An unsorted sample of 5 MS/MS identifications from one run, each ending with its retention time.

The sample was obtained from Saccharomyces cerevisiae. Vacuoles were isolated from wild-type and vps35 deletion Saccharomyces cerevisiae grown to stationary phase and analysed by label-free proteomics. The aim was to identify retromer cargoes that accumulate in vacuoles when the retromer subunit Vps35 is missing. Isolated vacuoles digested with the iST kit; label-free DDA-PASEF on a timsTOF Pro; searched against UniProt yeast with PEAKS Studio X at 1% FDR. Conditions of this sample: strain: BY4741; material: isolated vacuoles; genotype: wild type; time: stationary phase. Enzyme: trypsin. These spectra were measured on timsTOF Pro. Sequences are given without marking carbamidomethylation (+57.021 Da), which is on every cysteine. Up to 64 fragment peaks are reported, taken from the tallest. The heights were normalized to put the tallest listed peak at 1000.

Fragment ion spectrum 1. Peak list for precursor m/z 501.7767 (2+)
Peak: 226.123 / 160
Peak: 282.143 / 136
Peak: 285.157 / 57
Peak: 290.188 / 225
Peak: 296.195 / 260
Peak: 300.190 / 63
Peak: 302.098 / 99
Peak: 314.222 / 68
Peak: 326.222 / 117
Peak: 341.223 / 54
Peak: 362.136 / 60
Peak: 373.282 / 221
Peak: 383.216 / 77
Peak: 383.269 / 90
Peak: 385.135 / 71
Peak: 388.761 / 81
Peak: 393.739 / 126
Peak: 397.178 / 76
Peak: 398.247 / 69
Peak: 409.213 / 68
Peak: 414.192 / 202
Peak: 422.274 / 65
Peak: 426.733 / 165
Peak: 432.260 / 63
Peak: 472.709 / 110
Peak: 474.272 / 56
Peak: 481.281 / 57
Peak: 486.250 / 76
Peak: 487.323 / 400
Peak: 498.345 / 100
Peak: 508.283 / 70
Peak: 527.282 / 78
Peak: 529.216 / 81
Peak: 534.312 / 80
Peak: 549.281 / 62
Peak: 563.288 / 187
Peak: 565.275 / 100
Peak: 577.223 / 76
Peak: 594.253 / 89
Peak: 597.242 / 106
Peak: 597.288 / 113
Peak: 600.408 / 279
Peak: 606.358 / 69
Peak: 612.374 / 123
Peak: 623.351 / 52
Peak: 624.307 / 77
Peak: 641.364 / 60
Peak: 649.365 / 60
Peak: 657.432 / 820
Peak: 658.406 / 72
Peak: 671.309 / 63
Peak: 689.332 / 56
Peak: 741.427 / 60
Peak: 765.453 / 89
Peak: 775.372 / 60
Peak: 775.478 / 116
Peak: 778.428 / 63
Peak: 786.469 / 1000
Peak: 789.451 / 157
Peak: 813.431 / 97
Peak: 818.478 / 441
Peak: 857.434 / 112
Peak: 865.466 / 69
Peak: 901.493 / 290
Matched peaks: 786.469 (y7), 657.432 (y6), 487.323 (y4), 901.493 (y8), 600.408 (y5), 373.282 (y3), 393.739 (y7++), 302.098 (internal DEG), 385.135 (b4-H2O), 285.157 (internal GLN)
Proposed peptides:
- TDEGLNLLK, probability 0.99
RT (min): 16.2

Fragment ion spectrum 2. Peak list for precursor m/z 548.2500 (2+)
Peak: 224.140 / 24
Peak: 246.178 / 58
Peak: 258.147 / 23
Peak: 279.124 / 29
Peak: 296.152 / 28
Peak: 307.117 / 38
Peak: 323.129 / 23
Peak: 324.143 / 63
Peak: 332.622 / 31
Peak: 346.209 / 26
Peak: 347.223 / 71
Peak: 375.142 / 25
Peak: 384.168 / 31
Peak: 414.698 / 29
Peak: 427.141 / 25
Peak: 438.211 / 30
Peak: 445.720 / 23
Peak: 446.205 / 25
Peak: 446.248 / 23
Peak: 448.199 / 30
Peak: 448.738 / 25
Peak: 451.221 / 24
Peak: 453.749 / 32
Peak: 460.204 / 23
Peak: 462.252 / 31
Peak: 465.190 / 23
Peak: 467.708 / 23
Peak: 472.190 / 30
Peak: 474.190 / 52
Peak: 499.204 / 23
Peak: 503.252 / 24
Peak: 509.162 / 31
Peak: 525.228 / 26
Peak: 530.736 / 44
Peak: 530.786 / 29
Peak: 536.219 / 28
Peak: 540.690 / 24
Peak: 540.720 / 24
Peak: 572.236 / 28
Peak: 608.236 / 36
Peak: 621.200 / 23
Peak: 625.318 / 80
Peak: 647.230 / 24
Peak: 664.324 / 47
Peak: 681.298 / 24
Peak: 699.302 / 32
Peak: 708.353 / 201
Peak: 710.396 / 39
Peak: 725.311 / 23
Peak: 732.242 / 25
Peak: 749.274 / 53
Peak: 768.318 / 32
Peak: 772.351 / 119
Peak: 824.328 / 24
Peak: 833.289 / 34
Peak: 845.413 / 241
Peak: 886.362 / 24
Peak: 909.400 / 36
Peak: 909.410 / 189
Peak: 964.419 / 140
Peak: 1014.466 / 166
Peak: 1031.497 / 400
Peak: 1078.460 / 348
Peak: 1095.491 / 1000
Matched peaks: 1095.491 (precursor), 845.413 (y7-CH4SO), 708.353 (y6-CH4SO), 909.410 (y7), 772.351 (y6), 625.318 (y5), 347.223 (y3), 324.143 (b2), 246.178 (y2), 749.274 (b5), 462.252 (y4), 296.152 (a2), 446.205 (y7-H2O++), 375.142 (b5++)
Proposed peptides:
- WHM[+15.9949]YDTVK, probability 0.99
RT (min): 8.7

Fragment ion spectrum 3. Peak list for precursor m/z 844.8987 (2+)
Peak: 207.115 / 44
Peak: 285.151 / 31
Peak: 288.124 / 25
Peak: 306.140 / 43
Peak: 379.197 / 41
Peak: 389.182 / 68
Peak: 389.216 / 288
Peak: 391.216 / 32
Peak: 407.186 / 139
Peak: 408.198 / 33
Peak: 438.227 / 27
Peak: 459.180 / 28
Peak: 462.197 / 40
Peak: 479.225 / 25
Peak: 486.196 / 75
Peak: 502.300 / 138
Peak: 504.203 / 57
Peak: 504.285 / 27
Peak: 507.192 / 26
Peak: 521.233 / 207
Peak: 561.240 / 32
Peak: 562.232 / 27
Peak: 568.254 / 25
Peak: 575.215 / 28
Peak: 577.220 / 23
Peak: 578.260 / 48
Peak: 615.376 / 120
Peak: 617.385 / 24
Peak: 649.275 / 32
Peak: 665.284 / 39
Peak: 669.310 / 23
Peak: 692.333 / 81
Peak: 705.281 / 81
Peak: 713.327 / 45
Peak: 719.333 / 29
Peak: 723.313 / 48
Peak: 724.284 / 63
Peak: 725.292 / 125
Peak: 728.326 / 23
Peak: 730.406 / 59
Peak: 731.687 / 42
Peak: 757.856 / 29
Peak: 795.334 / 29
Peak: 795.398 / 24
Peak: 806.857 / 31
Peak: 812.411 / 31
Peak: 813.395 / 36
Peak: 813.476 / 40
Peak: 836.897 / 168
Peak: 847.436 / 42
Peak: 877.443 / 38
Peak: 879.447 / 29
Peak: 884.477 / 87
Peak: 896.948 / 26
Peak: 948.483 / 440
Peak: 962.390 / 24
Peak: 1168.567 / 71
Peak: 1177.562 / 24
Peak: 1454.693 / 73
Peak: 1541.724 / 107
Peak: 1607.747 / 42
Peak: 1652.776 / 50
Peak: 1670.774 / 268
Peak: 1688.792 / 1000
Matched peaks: 1688.792 (precursor), 948.483 (y10), 389.216 (y5), 521.233 (b5), 407.186 (b4), 502.300 (y6), 615.376 (y7), 1541.724 (y16), 884.477 (y10-CH4SO), 692.333 (y14++), 1454.693 (y15), 1168.567 (y12), 389.182 (b4-H2O), 724.284 (b7-NH3), 730.406 (y8), 504.203 (b5-NH3), 723.313 (b7-H2O), 578.260 (b6), 207.115 (a2), 306.140 (b3), 379.197 (a4), 877.443 (y9), 561.240 (b6-NH3), 719.333 (y15-NH3++), 795.334 (b8-NH3)
Proposed peptides:
- FSATNGYAM[+15.9949]DLIGGGAK, probability 0.99
RT (min): 16.2

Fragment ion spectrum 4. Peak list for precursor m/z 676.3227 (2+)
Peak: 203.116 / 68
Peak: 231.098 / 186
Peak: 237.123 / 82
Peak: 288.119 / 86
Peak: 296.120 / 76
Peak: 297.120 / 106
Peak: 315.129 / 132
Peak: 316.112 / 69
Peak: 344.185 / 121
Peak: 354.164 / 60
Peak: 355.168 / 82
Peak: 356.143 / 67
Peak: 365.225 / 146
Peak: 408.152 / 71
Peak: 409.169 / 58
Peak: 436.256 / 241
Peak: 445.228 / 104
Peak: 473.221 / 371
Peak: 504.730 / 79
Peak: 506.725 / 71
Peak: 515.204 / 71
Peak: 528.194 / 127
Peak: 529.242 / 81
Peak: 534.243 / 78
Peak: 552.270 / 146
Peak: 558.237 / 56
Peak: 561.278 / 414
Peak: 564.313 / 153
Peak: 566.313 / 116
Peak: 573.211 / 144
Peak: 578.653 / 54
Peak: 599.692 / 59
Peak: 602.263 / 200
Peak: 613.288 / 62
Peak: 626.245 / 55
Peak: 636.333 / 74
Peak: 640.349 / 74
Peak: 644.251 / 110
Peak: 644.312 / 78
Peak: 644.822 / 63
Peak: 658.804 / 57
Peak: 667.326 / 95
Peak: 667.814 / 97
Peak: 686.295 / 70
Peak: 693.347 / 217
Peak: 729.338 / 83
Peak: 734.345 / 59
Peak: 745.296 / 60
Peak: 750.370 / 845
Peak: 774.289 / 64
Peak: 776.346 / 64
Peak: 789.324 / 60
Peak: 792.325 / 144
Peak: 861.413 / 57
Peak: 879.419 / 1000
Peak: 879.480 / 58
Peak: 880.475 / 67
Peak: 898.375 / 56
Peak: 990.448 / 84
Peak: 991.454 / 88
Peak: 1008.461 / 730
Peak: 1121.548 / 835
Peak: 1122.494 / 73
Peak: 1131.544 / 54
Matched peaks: 879.419 (y8), 750.370 (y7), 1121.548 (y10), 1008.461 (y9), 561.278 (y10++), 473.221 (b4), 436.256 (y4), 693.347 (y6), 602.263 (b5), 231.098 (b2), 564.313 (y5), 365.225 (y3), 552.270 (y10-H2O++), 315.129 (internal GEQ), 344.185 (b3), 297.120 (internal GEQ-H2O), 445.228 (a4), 667.814 (precursor-NH3++), 667.326 (precursor-H2O++), 991.454 (y9-NH3), 990.448 (y9-H2O), 504.730 (y9++), 316.112 (internal EEG), 861.413 (y8-H2O), 898.375 (b8-H2O)
Proposed peptides:
- TEIEEGEQAFAK, probability 0.99
RT (min): 12.0

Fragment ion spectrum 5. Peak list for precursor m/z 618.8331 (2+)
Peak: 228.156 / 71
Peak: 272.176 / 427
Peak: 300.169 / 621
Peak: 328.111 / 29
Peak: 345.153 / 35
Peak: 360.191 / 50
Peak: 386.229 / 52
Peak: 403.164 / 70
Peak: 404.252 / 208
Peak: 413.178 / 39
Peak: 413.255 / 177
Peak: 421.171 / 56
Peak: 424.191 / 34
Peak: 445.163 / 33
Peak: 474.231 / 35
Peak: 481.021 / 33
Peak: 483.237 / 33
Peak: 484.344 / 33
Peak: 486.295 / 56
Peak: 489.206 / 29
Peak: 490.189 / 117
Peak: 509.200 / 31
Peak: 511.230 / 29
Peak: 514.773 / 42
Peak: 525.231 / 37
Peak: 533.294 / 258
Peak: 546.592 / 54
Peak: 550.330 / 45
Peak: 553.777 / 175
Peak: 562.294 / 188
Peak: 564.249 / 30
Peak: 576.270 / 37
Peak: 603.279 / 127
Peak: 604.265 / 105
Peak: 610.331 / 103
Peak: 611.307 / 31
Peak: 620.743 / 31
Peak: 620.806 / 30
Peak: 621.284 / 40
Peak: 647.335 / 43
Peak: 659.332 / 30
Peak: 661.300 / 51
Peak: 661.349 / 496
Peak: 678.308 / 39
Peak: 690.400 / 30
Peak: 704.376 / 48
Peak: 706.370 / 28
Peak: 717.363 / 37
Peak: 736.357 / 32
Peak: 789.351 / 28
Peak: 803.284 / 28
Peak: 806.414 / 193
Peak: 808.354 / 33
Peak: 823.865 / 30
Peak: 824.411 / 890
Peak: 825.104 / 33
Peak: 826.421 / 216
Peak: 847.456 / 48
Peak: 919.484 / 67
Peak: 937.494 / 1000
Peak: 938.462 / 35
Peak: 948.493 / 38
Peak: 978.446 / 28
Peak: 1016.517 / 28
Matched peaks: 937.494 (y8), 824.411 (y7), 300.169 (b2), 661.349 (y6), 272.176 (a2), 533.294 (y5), 404.252 (y4), 806.414 (y7-H2O), 562.294 (y9++), 413.255 (b3), 553.777 (y9-NH3++), 610.331 (precursor-NH3++), 403.164 (internal YQE-H2O), 919.484 (y8-H2O), 421.171 (internal YQE), 704.376 (b5), 1016.517 (b8-NH3)
Proposed peptides:
- LWIYQESLGK, probability 0.99
RT (min): 18.6